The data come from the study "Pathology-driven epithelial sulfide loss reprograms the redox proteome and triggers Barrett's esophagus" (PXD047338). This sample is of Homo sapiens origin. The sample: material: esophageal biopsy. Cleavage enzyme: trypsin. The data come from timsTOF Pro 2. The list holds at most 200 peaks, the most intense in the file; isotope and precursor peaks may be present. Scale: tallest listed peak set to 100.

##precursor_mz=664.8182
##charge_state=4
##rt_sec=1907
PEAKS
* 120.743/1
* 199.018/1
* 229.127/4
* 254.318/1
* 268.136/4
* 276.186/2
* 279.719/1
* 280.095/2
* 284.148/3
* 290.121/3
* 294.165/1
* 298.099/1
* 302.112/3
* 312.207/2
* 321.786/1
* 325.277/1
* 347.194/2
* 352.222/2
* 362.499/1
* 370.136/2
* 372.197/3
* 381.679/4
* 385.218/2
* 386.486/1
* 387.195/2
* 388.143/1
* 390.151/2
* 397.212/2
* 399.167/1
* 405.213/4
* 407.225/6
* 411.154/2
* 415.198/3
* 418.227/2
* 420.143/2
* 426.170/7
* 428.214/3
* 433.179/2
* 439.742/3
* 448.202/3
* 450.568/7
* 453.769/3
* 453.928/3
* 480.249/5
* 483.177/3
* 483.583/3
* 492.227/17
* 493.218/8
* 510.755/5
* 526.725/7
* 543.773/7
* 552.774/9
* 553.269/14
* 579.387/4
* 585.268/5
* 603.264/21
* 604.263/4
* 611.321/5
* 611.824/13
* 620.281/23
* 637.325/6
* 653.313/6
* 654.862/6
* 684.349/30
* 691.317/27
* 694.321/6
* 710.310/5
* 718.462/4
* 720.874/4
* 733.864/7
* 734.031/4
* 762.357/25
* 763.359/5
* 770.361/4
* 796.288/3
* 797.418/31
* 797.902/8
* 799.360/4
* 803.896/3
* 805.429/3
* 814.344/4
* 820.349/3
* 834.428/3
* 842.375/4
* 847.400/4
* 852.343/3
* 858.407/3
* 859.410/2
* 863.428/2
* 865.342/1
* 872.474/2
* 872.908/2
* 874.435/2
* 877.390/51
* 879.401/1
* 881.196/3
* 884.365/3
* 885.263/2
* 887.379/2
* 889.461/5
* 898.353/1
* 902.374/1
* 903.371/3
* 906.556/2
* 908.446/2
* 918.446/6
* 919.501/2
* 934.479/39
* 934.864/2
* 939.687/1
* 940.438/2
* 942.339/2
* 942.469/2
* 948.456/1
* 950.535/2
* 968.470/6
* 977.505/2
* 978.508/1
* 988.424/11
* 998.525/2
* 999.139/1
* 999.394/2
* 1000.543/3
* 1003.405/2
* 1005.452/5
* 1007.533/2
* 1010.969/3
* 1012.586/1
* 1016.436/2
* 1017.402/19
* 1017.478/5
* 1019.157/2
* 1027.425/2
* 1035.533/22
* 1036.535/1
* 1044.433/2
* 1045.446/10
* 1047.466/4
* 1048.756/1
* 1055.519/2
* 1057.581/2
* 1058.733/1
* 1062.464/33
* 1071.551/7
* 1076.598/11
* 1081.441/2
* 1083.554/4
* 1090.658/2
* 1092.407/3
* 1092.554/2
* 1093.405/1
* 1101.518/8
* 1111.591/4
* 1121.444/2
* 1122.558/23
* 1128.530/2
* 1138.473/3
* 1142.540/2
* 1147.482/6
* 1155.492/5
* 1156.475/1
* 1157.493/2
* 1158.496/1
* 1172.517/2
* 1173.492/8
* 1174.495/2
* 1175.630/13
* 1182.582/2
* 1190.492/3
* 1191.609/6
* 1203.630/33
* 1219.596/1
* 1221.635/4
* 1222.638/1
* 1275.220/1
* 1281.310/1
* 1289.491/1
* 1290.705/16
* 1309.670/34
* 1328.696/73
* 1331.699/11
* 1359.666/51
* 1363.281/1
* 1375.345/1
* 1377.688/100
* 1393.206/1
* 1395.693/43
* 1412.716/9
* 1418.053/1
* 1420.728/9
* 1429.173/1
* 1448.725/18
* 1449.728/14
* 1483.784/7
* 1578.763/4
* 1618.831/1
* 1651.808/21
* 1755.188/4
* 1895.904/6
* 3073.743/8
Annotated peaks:
mz,ion
492.23,y4
620.28,y5 +Q
691.32,y6 +A
762.36,y7 +A
381.68,y7 2+
877.39,y8 +D
1005.45,y9 +Q
1062.46,y10 +G
385.22,b3 +RLD
684.35,b6 +QGN
797.42,b7 +L
934.48,b8 +H
1035.53,b9 +T
1122.56,b10 +S
1221.64,b11 +V
611.32,b11 2+
1395.69,b13 +SS
733.86,b14 2+ +A
797.90,b15 2+ +Q
1651.81,b16 +G
603.26,y5-NH3
988.42,y9-NH3
1044.43,y10-H2O
1045.45,y10-NH3
1172.52,y11-H2O
1173.49,y11-NH3
553.27,b5-NH3
552.77,b10-H2O 2+
1203.63,b11-H2O
1377.69,b13-H2O
1448.73,b14-H2O
1007.53,a9
604.26,y5-NH3 iso1
763.36,y7 iso1
1036.54,b9 iso1
1174.50,y11-NH3 iso1
1222.64,b11 iso1
1449.73,b14-H2O iso1
Putative peptide: RLDQGNLHTSVSSAQGQDAAQSEEK, 0.99
Elemental formula: C106H174N36O44 | Calculated monoisotopic mass: 2655.2485 Da | Explained intensity: 50% | Backbone bonds with an ion: 16 of 24 | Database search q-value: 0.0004 | From protein: Cornulin (CRNN, Q9UBG3) | Measured neutral mass: 2655.244 Da | Peptide ends: one end was not made by the enzyme | Order not shown by the fragments: R1-D3, Q4-N6, S22-K25